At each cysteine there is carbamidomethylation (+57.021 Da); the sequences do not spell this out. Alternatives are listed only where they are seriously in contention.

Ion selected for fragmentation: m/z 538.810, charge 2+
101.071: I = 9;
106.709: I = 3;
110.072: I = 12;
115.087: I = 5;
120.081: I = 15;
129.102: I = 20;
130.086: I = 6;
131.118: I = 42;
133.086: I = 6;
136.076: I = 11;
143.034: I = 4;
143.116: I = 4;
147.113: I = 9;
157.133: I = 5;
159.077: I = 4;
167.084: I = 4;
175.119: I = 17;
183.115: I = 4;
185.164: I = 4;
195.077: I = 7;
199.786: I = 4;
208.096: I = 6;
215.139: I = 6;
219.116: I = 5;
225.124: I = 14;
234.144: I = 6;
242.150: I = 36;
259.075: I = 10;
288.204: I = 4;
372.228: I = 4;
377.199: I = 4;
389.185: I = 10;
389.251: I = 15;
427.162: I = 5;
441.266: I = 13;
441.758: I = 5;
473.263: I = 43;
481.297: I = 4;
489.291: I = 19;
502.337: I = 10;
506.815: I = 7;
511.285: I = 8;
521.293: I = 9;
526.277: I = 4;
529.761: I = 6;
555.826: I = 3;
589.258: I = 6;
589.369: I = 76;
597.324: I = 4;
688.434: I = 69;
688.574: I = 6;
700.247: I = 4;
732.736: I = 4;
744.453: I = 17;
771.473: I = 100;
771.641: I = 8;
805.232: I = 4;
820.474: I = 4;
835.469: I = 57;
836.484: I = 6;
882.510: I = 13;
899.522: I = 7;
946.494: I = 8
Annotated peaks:
175.119	y(1)+ +R
288.204	y(2)+ +L
389.251	y(3)+ +T
502.337	y(4)+ +L
589.369	y(5)+ +S
688.434	y(6)+ +V
835.469	y(7)+ +M(ox)
242.150	b(2)+ +LQ
389.185	b(3)+ +M(ox)
372.228	y(3)-NH3+
771.473	y(7)-CH4SO+
946.494	y(8)-NH3+
473.263	y(8)-H2O++
225.124	b(2)-NH3+
511.285	b(5)-CH4SO+
506.815	parent-CH4SO++
215.139	internal LT
101.071	imm(Q)
Shortlist:
* LQM(ox)VSLTLR, probability 99%
Modified residues: oxidation on M3
Molecular formula: C46H85N13O14S
Calculated monoisotopic mass: 1075.6060 Da
Precursor neutral mass: 1075.605 Da
Cleavage: one end was not made by the enzyme
Residues whose order the peaks leave open: L1-Q2

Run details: Material from Saccharomyces cerevisiae was analysed. Recorded for this sample: material: mitochondria. The digest was prepared with trypsin. The instrument was Orbitrap Exploris 480.